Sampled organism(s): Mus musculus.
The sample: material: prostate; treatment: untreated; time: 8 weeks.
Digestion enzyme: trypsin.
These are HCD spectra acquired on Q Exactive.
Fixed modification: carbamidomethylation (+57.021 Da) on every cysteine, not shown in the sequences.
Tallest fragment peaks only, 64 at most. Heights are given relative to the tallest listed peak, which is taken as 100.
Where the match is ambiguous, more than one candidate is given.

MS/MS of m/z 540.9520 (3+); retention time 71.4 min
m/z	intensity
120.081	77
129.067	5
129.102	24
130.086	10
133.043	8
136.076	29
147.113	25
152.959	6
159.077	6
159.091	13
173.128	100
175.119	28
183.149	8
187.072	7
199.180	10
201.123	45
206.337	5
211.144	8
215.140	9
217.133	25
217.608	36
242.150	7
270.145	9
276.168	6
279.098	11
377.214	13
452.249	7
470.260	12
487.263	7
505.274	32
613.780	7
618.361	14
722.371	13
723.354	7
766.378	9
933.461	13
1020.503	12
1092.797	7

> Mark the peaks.
175.12 y1, 276.17 y2, 377.21 y3, 505.27 y4, 618.36 y5, 933.46 y8, 1020.50 y9, 201.12 b2, 487.26 y4-H2O, 470.26 b5-H2O, 173.13 a2, 159.08 int GE-CO, 187.07 int GE, 242.15 int LQ

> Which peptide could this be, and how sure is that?
SILSSLSGEELQTTR [very high]